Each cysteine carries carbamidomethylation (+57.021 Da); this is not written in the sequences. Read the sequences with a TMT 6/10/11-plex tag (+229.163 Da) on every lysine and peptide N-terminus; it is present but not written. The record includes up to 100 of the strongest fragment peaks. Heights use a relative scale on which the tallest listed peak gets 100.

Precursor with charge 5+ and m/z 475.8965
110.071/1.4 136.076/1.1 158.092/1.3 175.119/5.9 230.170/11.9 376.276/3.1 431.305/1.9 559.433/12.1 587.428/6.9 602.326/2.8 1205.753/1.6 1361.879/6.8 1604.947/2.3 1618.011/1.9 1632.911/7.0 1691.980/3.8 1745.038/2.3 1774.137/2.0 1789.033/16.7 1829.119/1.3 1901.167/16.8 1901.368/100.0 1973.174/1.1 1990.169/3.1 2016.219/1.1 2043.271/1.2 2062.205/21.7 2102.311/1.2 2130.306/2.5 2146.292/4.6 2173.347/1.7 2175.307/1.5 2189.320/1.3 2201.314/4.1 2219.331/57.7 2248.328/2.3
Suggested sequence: KPSGGSSKKPATSAR [99%]
Modifications: only the fixed ones; Elemental formula: C92[13C]16H187N25[15N]4O29; Explained intensity: 22%; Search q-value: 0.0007; Precursor neutral mass: 2374.446 Da; Order taken from the database: G4-K9, P10-T12
Fragment assignments: {"y1-NH3+": 158.092, "y1+": 175.119, "cleaved tag": 230.170, "a1+": 559.433, "b1+": 587.428, "y6+": 602.326, "y12+": 1604.947, "y13+": 1691.980, "b9+": 1774.137, "y14+": 1789.033, "b12+": 2043.271, "a13+": 2102.311, "b13+": 2130.306}

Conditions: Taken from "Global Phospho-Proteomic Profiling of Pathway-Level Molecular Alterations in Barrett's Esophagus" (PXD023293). The sample was prepared from Homo sapiens. Sample details: material: esophageal biopsy; multiplexed: Barrett's esophagus, paired adjacent normal and non-Barrett's control biopsies. The protein sample was treated with trypsin for digestion. The experiment used Q Exactive HF-X as its mass spectrometer. Fragment m/z values are singly charged equivalents where a charge could be assigned, and as recorded otherwise.